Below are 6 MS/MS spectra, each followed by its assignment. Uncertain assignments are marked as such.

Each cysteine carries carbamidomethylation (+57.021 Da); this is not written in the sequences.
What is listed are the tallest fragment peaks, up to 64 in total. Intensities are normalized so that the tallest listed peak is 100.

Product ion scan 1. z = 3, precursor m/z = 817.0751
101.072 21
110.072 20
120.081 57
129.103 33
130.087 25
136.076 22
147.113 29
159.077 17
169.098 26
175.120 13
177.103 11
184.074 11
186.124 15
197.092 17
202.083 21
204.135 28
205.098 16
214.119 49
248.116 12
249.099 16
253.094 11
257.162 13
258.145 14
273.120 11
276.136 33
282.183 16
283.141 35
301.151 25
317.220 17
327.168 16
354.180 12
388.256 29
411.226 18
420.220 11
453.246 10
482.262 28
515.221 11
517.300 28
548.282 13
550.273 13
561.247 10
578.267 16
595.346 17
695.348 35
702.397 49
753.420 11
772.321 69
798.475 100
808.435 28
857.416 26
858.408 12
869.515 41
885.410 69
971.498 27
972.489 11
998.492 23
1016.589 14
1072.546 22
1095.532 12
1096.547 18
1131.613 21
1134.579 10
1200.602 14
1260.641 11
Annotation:
- 101.07: Q immonium
- 110.07: H immonium
- 120.08: F immonium
- 129.10: y1-H2O
- 130.09: y1-NH3
- 136.08: Y immonium
- 147.11: y1
- 257.16: y2-H2O
- 258.15: y2-NH3
- 388.26: y3
- 515.22: b4
- 550.27: b10²⁺
- 753.42: y6
- 772.32: b7
- 857.42: a8
- 885.41: b8
- 998.49: b9
Peptide call: RNEDEAGILTSQAYFHDLIQK with an M+1 precursor [highly likely, 85%]
Probably co-isolated: QHPSQPLNQFAQTYLFQTGSR (3+), giving y1 175.12, y4 420.22, y5 548.28, b5 578.27, y6 695.35, y7 808.44, y8 971.50, y9 1072.55, y10 1200.60

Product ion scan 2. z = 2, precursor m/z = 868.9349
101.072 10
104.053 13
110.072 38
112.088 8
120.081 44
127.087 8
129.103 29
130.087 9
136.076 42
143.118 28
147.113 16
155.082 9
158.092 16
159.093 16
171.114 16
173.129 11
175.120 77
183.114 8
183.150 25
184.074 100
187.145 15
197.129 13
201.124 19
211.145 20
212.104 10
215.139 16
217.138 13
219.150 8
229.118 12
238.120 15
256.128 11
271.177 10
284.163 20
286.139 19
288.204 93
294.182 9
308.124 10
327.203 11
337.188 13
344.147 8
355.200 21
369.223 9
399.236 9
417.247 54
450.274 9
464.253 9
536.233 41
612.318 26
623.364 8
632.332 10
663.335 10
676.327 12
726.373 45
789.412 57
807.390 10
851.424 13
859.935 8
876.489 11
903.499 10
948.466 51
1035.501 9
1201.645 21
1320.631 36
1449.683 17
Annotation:
- 112.09: R-NH3 immonium
- 143.12: a2
- 158.09: y1-NH3
- 171.11: b2
- 175.12: y1
- 201.12: internal ID-CO
- 229.12: internal ID
- 271.18: y2-NH3
- 286.14: b3
- 288.20: y2
- 399.24: y3-H2O
- 417.25: y3
- 536.23: b5
- 676.33: y6
- 726.37: y13²⁺
- 789.41: y7
- 859.94: precursor-H2O²⁺
- 948.47: b9
- 1201.65: y11
- 1320.63: b13
- 1449.68: b14
Peptide call: GIDLDALLDLGSDELR with a sodium ion in place of a proton (+21.982 Da); the site is not settled [highly likely, 90%]

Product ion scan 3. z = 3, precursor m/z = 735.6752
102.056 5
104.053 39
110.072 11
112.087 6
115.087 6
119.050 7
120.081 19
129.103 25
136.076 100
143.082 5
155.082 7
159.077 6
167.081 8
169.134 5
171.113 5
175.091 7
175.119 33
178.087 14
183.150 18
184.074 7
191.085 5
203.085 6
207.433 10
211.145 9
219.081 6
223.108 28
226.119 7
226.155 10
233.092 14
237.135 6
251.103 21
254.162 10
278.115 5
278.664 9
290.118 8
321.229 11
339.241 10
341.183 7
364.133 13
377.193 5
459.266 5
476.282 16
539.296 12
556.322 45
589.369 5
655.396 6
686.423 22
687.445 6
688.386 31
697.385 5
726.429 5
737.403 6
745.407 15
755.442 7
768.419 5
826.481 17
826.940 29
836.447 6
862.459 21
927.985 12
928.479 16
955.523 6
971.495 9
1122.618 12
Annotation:
- 104.05: M immonium
- 112.09: R-NH3 immonium
- 136.08: Y immonium
- 155.08: internal PG
- 171.11: internal AV
- 175.09: internal MA-CO
- 175.12: y1
- 191.09: internal SM-CO
- 203.09: internal MA
- 219.08: internal SM
- 223.11: a2
- 233.09: b2-H2O
- 251.10: b2
- 254.16: internal PR
- 278.12: internal YN
- 278.66: y5²⁺
- 290.12: internal SMA
- 364.13: b3-H2O
- 459.27: y4
- 539.30: y5-NH3
- 556.32: y5
- 655.40: y6
- 688.39: y13-H3PO4²⁺
- 726.43: y7
- 745.41: y14-H3PO4²⁺
- 826.94: y15-H3PO4²⁺
- 862.46: y16-H3PO4²⁺
- 927.99: y17-H3PO4²⁺
- 928.48: y17-H3PO4²⁺ iso1
- 971.50: y18-H3PO4²⁺
- 1122.62: y11-H3PO4
Peptide call: YSMAYNPRPVS(ph)MAVPGLNR with an M+2 precursor [highly likely, 90%]

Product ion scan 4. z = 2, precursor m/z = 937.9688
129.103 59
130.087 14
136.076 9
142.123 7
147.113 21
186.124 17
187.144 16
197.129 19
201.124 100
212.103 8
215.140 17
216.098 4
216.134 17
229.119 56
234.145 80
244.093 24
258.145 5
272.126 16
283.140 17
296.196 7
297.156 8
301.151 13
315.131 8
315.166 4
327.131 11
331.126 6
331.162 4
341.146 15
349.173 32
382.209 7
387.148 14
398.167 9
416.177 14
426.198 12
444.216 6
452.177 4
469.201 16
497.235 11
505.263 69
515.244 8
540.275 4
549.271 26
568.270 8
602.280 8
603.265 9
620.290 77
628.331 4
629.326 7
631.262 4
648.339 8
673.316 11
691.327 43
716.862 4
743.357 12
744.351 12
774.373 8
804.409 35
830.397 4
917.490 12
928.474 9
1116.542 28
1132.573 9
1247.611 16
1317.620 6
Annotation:
- 129.10: y1-H2O
- 130.09: y1-NH3
- 147.11: y1
- 186.12: internal GK
- 201.12: a2
- 216.10: internal SQ
- 216.13: y2-H2O
- 229.12: b2
- 234.15: y2
- 244.09: internal AN(deam)G
- 272.13: internal VDG
- 301.15: internal DGK
- 331.13: internal DSQ
- 331.16: y3-H2O
- 349.17: y3
- 416.18: internal DGKD
- 505.26: y5
- 602.28: y6-H2O
- 603.27: y6-NH3
- 620.29: y6
- 628.33: b6
- 673.32: y7-H2O
- 691.33: y7
- 716.86: y14²⁺
- 743.36: b7
- 774.37: y15²⁺
- 804.41: y8
- 830.40: b8
- 917.49: y9
- 1132.57: y11
- 1247.61: y12
Peptide call: DIVDGKDSQILAN(deam)GVDSK [almost certain, 99%]

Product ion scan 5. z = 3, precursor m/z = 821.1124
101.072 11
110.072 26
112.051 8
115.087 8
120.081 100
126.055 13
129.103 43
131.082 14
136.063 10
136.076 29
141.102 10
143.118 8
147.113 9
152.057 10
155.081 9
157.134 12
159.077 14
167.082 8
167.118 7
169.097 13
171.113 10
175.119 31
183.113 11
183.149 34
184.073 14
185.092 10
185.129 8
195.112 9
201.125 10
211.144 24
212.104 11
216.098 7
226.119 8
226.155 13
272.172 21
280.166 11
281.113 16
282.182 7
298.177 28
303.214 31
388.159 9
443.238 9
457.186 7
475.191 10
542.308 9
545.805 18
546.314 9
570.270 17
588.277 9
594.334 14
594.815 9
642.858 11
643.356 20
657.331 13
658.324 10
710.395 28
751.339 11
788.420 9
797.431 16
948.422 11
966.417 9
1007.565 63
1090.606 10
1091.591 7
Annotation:
- 157.13: a2
- 167.12: b2-H2O
- 175.12: y1
- 185.13: b2
- 272.17: y2
- 280.17: internal PLS-H2O
- 282.18: b3
- 298.18: internal PLS
- 443.24: y4
- 542.31: y5
- 710.40: y7
- 797.43: y8
- 1007.57: y10
Peptide call: ALPLS(ph)PGSPGIVTAIPLSPAVGNPR [about even, 40%]; or ALPLSPGS(ph)PGIVTAIPLSPAVGNPR [less likely, 30%]; or ALPLSPGSPGIVT(ph)AIPLSPAVGNPR [less likely, 15%]

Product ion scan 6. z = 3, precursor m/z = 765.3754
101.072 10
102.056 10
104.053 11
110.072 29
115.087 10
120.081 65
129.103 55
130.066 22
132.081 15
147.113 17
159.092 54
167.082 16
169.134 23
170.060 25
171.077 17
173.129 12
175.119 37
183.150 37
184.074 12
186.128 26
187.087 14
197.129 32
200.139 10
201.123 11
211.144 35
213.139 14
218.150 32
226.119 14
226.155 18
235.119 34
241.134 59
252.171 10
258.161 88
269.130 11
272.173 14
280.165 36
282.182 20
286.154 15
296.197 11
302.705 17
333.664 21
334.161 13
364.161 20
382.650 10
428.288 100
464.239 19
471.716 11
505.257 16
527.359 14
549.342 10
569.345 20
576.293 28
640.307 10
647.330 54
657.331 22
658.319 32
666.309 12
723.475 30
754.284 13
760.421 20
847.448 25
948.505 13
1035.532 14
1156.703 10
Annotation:
- 102.06: E immonium
- 110.07: H immonium
- 129.10: y1-H2O
- 147.11: y1
- 159.09: W immonium
- 200.14: y2-H2O
- 201.12: y2-NH3
- 218.15: y2
- 258.16: a2
- 282.18: internal PLA
- 286.15: b2
- 296.20: internal PVV
- 364.16: internal EPH
- 428.29: y4
- 527.36: y5
- 723.48: y7
- 1156.70: y12-H3PO4
Peptide call: WVCTEPHEPGS(ph)PLPVVPLAK with an M+1 precursor [highly likely, 85%]

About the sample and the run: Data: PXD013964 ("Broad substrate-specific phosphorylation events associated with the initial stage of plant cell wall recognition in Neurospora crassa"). Sample origin: Neurospora crassa. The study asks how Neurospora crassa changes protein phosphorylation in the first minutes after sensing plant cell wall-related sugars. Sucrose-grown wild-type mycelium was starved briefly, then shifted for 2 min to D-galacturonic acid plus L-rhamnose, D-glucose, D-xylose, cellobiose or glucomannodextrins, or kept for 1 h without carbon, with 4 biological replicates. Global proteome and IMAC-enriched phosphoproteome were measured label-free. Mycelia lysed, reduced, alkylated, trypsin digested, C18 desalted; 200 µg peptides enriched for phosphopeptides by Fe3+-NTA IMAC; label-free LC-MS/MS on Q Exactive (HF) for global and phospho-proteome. Proteins were cut into peptides with trypsin.